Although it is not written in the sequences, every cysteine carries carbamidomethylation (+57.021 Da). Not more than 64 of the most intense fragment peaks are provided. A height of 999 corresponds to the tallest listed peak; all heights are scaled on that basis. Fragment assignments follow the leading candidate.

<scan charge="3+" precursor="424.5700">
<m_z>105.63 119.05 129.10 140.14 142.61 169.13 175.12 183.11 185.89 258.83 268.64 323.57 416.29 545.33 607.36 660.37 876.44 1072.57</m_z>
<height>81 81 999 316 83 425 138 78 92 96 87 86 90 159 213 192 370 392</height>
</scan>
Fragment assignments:
175.12 y1
183.11 b2-NH3
1072.57 y10
First choice: KAIPTPATETSR
Est. probability: 60%
Alternatives: nothing close
Measured neutral mass: 1270.688 Da

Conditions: Species sampled: Flavobacterium johnsoniae. Sample conditions: strain: CJ1827 (streptomycin-resistant derivative of ATCC 17061); material: cell lysate; medium: Casitone Yeast Extract (CYE); extract: anti-GFP co-immunoprecipitation after DSSO cross-linking. Proteins were digested with trypsin. The data come from Q Exactive Plus. Fragment peaks have been charge-reduced to 1+ wherever their charge could be determined.